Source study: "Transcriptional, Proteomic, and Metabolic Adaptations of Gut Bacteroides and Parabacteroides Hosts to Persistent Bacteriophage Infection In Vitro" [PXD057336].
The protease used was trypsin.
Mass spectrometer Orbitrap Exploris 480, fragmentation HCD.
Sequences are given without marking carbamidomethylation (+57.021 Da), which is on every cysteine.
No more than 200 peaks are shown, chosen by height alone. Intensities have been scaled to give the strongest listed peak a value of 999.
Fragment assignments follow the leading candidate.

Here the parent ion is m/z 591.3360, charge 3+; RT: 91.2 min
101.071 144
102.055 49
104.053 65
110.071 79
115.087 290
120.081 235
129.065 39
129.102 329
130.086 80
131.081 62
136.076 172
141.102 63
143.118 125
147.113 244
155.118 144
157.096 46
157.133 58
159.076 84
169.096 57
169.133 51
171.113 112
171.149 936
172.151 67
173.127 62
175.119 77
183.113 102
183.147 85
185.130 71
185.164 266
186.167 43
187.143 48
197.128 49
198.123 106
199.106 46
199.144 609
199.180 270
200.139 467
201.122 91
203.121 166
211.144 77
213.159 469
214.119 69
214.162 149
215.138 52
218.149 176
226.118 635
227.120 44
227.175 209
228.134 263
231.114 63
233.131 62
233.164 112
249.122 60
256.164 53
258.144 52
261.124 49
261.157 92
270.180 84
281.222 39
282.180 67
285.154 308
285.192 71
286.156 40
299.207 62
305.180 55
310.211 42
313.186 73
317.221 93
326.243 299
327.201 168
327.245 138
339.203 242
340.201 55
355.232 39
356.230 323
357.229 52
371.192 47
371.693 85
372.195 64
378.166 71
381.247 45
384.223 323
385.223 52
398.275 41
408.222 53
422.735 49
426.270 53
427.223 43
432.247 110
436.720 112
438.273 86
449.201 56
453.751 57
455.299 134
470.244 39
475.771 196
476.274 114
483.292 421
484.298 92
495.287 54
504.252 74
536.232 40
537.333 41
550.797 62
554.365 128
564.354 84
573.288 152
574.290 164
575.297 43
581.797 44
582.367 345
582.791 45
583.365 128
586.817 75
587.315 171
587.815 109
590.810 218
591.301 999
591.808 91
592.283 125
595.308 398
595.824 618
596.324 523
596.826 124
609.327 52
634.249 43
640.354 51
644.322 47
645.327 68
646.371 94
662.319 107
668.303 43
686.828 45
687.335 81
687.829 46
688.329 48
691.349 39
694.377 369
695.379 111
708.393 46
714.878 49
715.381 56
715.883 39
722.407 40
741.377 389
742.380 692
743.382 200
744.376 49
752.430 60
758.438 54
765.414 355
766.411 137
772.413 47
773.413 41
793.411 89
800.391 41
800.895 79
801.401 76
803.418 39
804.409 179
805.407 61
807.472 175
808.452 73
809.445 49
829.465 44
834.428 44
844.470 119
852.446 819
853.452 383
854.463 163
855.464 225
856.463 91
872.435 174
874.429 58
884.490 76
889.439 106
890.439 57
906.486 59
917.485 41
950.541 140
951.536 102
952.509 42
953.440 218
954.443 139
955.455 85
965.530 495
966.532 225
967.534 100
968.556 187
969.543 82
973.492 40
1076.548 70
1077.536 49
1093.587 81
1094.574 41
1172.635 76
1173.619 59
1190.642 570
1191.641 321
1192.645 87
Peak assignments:
mz,ion
147.113,y1
218.149,y2
317.221,y3
432.247,y4
595.308,y5
694.377,y6
765.414,y7
852.446,y8
965.530,y9
1093.587,y10
1190.642,y11
595.824,y11^2+
199.144,b2
270.180,b3
327.201,b4
426.270,b5
483.292,b6
582.367,b7
807.472,b9
129.102,y1-H2O
130.086,y1-NH3
200.139,y2-H2O
201.122,y2-NH3
299.207,y3-H2O
834.428,y8-H2O
1172.635,y11-H2O
1173.619,y11-NH3
586.817,y11-H2O^2+
587.315,y11-NH3^2+
564.354,b7-H2O
171.149,a2
398.275,a5
455.299,a6
554.365,a7
129.065,int. AG
131.081,int. SA-CO
143.118,int. VA-CO
157.096,int. GV
159.076,int. SA
169.133,int. VP-CO
171.113,int. VA
197.128,int. VP
198.123,int. PQ-CO
214.119,int. GVG
226.118,int. PQ
228.134,int. VAG
256.164,int. VGV
258.144,int. SAV
285.154,int. AGVG
313.186,int. GVGV
339.203,int. PQL
378.166,int. VYD
438.273,int. VPQL
449.201,int. AVYD
101.071,Q immonium
136.076,Y immonium
172.151,a2 13C
227.120,int. PQ 13C
286.156,int. AGVG 13C
484.298,b6 13C
583.365,b7 13C
587.815,y11-NH3^2+ 13C
596.324,y11^2+ 13C
596.826,y11^2+ 13C2
695.379,y6 13C
766.411,y7 13C
853.452,y8 13C
966.532,y9 13C
967.534,y9 13C2
1191.641,y11 13C
1192.645,y11 13C2
Rank 1: VVAGVGVPQLSAVYDVAK [99%]
Modified residues: none | Elemental formula: C81H134N20O24 | Matched intensity: 51% | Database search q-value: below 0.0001 | Residues the ladder does not order: none
Likely also present: VLILPAPAEEK (2+, m/z 590.35): b2 213.159, b3 326.243, y5 573.288, y6 644.322, y7 741.377, y8 854.463